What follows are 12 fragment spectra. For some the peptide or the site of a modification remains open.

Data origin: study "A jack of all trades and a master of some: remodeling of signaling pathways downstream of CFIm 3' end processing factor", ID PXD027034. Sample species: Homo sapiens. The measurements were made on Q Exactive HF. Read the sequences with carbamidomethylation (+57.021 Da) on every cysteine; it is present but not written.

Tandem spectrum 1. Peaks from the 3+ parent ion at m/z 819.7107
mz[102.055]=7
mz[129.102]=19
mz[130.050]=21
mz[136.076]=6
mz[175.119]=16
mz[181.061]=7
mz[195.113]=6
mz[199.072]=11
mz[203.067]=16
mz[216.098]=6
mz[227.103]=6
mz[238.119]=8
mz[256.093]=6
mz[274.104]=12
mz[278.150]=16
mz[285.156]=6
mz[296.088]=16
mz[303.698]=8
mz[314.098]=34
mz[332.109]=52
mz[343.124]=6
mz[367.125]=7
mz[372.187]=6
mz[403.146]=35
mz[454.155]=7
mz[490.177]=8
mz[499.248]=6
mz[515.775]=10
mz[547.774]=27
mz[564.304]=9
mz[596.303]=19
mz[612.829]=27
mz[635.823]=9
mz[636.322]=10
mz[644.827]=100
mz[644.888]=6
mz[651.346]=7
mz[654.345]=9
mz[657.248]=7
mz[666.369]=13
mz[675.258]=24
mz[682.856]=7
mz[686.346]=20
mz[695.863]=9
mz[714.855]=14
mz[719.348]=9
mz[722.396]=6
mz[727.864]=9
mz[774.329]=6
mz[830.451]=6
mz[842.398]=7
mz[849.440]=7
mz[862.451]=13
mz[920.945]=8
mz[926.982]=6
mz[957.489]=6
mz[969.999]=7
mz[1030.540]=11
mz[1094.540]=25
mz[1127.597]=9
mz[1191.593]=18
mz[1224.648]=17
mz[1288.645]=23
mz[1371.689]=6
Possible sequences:
* [Acetyl]-SSDASQGVITT[Phospho]PPPPSM[Oxidation]PHKER: high, 98%
Annotation:
mz[102.055]=7 = a1
mz[129.102]=19 = none
mz[130.050]=21 = b1
mz[136.076]=6 = none
mz[175.119]=16 = y1
mz[181.061]=7 = none
mz[195.113]=6 = internal-PP
mz[199.072]=11 = b2-H2O
mz[203.067]=16 = internal-SD
mz[216.098]=6 = internal-SQ
mz[227.103]=6 = none
mz[238.119]=8 = none
mz[256.093]=6 = internal-SDA-H2O
mz[274.104]=12 = internal-SDA
mz[278.150]=16 = none
mz[285.156]=6 = internal-QGV
mz[296.088]=16 = none
mz[303.698]=8 = none
mz[314.098]=34 = b3-H2O
mz[332.109]=52 = b3
mz[343.124]=6 = none
mz[367.125]=7 = none
mz[372.187]=6 = internal-SQGV
mz[403.146]=35 = b4
mz[454.155]=7 = none
mz[490.177]=8 = b5
mz[499.248]=6 = y8^2
mz[515.775]=10 = y9-CH4SO^2
mz[547.774]=27 = y9^2
mz[564.304]=9 = y10-CH4SO^2
mz[596.303]=19 = y10^2
mz[612.829]=27 = y11-CH4SO^2
mz[635.823]=9 = y11-H2O^2
mz[636.322]=10 = y11-H2O^2 iso1
mz[644.827]=100 = y11^2
mz[644.888]=6 = none
mz[651.346]=7 = none
mz[654.345]=9 = none
mz[657.248]=7 = b7-H2O
mz[666.369]=13 = y5
mz[675.258]=24 = b7
mz[682.856]=7 = none
mz[686.346]=20 = y12-H3PO4^2
mz[695.863]=9 = none
mz[714.855]=14 = none
mz[719.348]=9 = none
mz[722.396]=6 = none
mz[727.864]=9 = none
mz[774.329]=6 = b8
mz[830.451]=6 = none
mz[842.398]=7 = y14^2
mz[849.440]=7 = none
mz[862.451]=13 = none
mz[920.945]=8 = none
mz[926.982]=6 = none
mz[957.489]=6 = none
mz[969.999]=7 = none
mz[1030.540]=11 = y9-CH4SO
mz[1094.540]=25 = y9
mz[1127.597]=9 = y10-CH4SO
mz[1191.593]=18 = y10
mz[1224.648]=17 = y11-CH4SO
mz[1288.645]=23 = y11
mz[1371.689]=6 = y12-H3PO4

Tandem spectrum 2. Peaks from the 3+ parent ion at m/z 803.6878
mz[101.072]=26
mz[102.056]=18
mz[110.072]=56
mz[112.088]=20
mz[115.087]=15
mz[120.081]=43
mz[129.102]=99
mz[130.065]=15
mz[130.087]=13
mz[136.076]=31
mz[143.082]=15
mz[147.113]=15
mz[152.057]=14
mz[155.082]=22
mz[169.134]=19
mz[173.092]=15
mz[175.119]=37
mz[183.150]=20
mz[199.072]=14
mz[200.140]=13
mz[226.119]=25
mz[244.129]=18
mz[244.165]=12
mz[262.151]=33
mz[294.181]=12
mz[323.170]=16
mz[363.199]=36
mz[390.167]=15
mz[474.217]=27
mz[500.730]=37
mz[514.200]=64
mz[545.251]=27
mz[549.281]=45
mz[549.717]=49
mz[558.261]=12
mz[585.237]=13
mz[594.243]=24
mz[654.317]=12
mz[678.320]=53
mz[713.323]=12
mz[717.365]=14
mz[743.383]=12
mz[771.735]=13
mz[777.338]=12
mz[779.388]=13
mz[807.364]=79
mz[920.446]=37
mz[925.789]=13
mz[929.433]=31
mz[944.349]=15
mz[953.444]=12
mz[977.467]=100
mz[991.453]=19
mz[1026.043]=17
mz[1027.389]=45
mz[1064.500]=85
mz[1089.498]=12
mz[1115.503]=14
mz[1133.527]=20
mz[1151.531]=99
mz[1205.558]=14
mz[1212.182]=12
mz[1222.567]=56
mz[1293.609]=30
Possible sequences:
* KAS[Phospho]ATCSSATAAASSGLEEWTSR: low, 40%
* KASAT[Phospho]CSSATAAASSGLEEWTSR: very low, 25%
* KASATCS[Phospho]SATAAASSGLEEWTSR: very low, 20%
* KASATCSS[Phospho]ATAAASSGLEEWTSR: very low, 10%
The doubt is over which residue is modified.
Annotation, assuming the first:
mz[101.072]=26 = none
mz[102.056]=18 = imm E
mz[110.072]=56 = none
mz[112.088]=20 = imm R-NH3
mz[115.087]=15 = internal-AA-CO
mz[120.081]=43 = none
mz[129.102]=99 = none
mz[130.065]=15 = none
mz[130.087]=13 = none
mz[136.076]=31 = none
mz[143.082]=15 = internal-AA
mz[147.113]=15 = none
mz[152.057]=14 = none
mz[155.082]=22 = internal-AT-H2O
mz[169.134]=19 = none
mz[173.092]=15 = internal-AT
mz[175.119]=37 = y1
mz[183.150]=20 = none
mz[199.072]=14 = none
mz[200.140]=13 = b2
mz[226.119]=25 = internal-ATA-H2O
mz[244.129]=18 = internal-ATA
mz[244.165]=12 = none
mz[262.151]=33 = y2
mz[294.181]=12 = none
mz[323.170]=16 = none
mz[363.199]=36 = y3
mz[390.167]=15 = none
mz[474.217]=27 = b10-H3PO4^2
mz[500.730]=37 = none
mz[514.200]=64 = b10-H2O^2
mz[545.251]=27 = b12-H3PO4^2
mz[549.281]=45 = y4
mz[549.717]=49 = b11-H2O^2
mz[558.261]=12 = internal-LEEW
mz[585.237]=13 = b12-H2O^2
mz[594.243]=24 = b12^2
mz[654.317]=12 = none
mz[678.320]=53 = y5
mz[713.323]=12 = none
mz[717.365]=14 = none
mz[743.383]=12 = none
mz[771.735]=13 = none
mz[777.338]=12 = none
mz[779.388]=13 = none
mz[807.364]=79 = y6
mz[920.446]=37 = y7
mz[925.789]=13 = none
mz[929.433]=31 = none
mz[944.349]=15 = b9
mz[953.444]=12 = none
mz[977.467]=100 = y8
mz[991.453]=19 = none
mz[1026.043]=17 = none
mz[1027.389]=45 = b10-H2O
mz[1064.500]=85 = y9
mz[1089.498]=12 = b12-H3PO4
mz[1115.503]=14 = none
mz[1133.527]=20 = y10-H2O
mz[1151.531]=99 = y10
mz[1205.558]=14 = none
mz[1212.182]=12 = none
mz[1222.567]=56 = y11
mz[1293.609]=30 = y12

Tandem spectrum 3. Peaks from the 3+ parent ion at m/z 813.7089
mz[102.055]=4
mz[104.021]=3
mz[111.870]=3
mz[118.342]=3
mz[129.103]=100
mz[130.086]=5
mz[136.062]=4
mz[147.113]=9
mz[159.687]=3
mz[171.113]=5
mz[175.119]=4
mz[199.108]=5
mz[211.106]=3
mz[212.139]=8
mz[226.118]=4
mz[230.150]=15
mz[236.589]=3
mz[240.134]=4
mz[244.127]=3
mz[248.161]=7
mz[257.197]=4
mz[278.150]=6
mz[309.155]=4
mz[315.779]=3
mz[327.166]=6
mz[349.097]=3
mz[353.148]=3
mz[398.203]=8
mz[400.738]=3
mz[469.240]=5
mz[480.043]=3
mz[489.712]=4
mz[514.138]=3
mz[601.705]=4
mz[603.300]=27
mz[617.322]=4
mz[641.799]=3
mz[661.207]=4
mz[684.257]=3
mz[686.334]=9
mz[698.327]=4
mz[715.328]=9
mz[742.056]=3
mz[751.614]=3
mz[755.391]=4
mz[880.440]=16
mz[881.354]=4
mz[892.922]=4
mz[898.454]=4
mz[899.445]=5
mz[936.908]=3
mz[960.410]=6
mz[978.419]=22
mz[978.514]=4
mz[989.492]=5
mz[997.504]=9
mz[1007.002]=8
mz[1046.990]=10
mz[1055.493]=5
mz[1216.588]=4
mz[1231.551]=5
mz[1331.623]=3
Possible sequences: no confident match

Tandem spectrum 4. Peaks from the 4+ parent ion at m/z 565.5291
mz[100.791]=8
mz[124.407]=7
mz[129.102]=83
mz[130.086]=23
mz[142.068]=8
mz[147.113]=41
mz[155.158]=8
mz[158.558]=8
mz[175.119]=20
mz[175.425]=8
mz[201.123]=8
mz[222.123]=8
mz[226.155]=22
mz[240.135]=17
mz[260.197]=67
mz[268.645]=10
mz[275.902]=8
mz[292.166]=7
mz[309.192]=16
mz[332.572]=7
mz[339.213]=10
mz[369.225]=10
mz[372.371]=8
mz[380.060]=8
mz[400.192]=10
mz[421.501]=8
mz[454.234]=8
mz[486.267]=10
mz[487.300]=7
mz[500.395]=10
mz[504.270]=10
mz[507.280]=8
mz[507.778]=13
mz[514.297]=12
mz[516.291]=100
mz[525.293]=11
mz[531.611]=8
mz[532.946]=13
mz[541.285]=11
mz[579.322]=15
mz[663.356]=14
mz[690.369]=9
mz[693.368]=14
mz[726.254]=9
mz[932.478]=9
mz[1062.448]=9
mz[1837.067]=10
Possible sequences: no peptide assigned

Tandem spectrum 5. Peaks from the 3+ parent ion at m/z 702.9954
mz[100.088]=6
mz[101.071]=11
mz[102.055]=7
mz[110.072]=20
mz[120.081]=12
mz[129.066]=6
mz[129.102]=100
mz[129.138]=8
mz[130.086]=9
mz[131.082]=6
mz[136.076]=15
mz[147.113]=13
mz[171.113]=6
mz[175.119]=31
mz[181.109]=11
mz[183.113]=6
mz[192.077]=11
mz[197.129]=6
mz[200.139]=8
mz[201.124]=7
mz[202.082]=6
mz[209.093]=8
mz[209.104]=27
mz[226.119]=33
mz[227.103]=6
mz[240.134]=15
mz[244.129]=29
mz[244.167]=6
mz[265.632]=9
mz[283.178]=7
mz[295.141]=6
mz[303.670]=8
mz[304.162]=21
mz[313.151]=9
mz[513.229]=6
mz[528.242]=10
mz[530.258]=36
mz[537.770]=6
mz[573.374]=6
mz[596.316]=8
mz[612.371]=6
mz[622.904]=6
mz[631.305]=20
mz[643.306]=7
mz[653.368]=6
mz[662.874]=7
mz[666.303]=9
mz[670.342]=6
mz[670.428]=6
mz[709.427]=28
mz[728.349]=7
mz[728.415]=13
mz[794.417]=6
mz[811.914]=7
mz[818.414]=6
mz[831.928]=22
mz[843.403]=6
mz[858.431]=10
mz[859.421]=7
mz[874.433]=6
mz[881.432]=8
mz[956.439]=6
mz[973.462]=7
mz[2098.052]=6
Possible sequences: not identified

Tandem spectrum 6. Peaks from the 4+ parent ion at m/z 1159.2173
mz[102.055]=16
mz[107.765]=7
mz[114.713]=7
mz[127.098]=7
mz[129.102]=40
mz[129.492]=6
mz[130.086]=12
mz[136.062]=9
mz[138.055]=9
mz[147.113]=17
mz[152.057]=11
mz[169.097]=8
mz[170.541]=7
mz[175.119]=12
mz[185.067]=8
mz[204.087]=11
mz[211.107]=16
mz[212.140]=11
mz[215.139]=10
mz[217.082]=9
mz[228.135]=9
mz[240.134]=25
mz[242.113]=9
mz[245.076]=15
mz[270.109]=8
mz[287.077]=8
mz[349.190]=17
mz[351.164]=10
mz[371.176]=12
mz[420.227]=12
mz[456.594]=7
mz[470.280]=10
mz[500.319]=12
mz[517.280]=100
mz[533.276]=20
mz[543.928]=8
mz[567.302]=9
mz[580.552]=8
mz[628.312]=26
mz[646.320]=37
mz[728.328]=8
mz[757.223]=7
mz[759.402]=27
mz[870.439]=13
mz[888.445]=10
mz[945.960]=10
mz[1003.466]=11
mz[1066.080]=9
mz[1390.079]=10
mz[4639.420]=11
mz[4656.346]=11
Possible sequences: no reliable match

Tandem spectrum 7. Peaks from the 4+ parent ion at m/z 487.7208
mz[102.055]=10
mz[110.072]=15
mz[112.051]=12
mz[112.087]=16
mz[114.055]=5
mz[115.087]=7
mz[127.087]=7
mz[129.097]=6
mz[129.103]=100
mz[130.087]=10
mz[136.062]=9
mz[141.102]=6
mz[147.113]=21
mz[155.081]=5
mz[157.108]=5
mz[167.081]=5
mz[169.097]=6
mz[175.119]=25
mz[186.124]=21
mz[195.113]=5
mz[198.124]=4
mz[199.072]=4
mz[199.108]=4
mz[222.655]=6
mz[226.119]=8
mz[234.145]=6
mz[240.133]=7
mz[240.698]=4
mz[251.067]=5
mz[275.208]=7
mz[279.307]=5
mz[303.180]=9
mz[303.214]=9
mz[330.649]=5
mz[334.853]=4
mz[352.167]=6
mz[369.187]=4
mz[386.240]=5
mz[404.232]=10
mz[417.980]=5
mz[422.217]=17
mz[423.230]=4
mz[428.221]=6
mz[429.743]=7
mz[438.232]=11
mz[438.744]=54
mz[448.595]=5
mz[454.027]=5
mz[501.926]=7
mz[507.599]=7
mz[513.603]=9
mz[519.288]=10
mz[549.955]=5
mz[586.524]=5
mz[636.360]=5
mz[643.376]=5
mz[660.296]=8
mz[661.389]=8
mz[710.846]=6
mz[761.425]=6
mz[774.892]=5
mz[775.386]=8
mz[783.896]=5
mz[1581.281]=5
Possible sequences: no peptide assigned

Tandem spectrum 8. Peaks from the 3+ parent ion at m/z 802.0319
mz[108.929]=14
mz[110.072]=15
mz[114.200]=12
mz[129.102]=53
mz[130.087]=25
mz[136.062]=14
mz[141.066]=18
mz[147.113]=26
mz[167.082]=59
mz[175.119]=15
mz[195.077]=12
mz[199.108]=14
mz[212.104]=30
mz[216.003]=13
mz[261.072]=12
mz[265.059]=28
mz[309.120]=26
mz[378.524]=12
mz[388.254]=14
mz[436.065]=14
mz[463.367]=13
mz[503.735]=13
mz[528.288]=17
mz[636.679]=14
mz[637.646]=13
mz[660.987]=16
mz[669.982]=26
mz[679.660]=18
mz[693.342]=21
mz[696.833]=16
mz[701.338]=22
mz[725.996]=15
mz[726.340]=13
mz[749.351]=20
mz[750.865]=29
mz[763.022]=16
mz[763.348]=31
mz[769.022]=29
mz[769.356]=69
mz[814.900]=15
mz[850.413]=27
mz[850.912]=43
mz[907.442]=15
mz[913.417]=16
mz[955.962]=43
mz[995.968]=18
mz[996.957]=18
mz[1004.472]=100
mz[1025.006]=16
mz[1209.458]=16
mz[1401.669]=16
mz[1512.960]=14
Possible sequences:
* AS[Phospho]APSPNAQVACDHCLKEAAVK: low, 60%
* ASAPS[Phospho]PNAQVACDHCLKEAAVK: very low, 35%
The doubt is over which residue is modified.
Annotation, assuming the first:
mz[108.929]=14 = none
mz[110.072]=15 = imm H
mz[114.200]=12 = none
mz[129.102]=53 = y1-H2O
mz[130.087]=25 = y1-NH3
mz[136.062]=14 = none
mz[141.066]=18 = b2-H3PO4
mz[147.113]=26 = y1
mz[167.082]=59 = none
mz[175.119]=15 = none
mz[195.077]=12 = none
mz[199.108]=14 = none
mz[212.104]=30 = b3-H3PO4
mz[216.003]=13 = none
mz[261.072]=12 = none
mz[265.059]=28 = none
mz[309.120]=26 = none
mz[378.524]=12 = none
mz[388.254]=14 = y4
mz[436.065]=14 = none
mz[463.367]=13 = none
mz[503.735]=13 = none
mz[528.288]=17 = y9^2
mz[636.679]=14 = none
mz[637.646]=13 = none
mz[660.987]=16 = none
mz[669.982]=26 = none
mz[679.660]=18 = none
mz[693.342]=21 = none
mz[696.833]=16 = none
mz[701.338]=22 = y12^2
mz[725.996]=15 = none
mz[726.340]=13 = none
mz[749.351]=20 = none
mz[750.865]=29 = y13^2
mz[763.022]=16 = none
mz[763.348]=31 = none
mz[769.022]=29 = none
mz[769.356]=69 = precursor-H3PO4^3
mz[814.900]=15 = y14^2
mz[850.413]=27 = y15^2
mz[850.912]=43 = y15^2 iso1
mz[907.442]=15 = y16^2
mz[913.417]=16 = none
mz[955.962]=43 = y17^2
mz[995.968]=18 = none
mz[996.957]=18 = none
mz[1004.472]=100 = none
mz[1025.006]=16 = none
mz[1209.458]=16 = none
mz[1401.669]=16 = y12
mz[1512.960]=14 = none

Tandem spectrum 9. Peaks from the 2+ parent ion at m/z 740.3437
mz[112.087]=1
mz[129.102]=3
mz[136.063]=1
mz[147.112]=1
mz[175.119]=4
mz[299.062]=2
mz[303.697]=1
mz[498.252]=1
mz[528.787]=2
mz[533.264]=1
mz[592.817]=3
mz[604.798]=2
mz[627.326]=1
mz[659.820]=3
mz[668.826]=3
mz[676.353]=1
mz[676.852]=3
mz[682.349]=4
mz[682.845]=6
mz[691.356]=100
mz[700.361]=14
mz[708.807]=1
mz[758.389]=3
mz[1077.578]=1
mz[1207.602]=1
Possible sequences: unknown

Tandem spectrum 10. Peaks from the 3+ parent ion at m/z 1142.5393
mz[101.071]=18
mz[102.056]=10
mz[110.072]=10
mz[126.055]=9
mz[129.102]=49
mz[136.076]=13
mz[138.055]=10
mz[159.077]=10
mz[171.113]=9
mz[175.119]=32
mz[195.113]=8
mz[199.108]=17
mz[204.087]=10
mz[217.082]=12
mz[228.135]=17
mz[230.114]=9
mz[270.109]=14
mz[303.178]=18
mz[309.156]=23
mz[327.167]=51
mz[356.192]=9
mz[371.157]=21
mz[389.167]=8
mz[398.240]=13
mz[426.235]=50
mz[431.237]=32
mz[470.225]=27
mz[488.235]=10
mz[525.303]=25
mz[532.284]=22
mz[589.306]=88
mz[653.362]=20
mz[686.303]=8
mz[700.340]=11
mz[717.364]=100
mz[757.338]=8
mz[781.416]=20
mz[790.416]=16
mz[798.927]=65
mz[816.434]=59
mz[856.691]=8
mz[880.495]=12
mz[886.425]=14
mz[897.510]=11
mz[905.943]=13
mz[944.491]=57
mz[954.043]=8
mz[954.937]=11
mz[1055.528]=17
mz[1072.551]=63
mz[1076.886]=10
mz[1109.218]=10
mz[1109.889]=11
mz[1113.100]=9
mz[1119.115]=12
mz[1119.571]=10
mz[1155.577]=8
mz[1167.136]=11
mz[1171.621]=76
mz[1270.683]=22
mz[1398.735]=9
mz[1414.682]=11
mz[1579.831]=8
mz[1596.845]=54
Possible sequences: no confident match

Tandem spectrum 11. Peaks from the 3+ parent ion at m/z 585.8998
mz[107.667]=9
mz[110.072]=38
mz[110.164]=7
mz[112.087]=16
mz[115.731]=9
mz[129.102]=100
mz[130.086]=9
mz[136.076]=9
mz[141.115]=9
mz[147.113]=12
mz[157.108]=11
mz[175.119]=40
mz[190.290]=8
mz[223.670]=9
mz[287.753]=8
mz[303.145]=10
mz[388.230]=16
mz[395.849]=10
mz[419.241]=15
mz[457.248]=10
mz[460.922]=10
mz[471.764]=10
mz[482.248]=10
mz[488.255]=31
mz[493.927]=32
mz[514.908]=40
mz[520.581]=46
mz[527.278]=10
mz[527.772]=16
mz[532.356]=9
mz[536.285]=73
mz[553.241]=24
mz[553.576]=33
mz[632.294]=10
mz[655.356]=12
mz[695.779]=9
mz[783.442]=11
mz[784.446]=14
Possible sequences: not identified

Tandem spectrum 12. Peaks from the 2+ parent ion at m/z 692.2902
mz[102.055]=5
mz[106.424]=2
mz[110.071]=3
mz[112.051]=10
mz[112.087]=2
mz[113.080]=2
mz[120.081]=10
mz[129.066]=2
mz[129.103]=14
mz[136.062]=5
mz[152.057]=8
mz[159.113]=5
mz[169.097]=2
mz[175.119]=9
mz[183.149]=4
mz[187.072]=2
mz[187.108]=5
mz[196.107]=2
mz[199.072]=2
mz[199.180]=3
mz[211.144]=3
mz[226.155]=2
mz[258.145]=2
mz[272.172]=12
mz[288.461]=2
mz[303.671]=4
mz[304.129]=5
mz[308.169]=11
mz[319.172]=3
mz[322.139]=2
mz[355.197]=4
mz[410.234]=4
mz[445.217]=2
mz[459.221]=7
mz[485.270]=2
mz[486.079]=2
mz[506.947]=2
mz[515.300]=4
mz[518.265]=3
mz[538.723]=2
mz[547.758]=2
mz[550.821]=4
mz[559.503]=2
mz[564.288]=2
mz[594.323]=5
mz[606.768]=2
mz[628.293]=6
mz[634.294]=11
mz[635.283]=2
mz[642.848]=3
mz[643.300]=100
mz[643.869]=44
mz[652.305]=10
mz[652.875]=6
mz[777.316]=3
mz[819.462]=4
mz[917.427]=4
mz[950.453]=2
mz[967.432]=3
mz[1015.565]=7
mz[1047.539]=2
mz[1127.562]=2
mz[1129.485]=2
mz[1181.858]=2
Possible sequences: not identified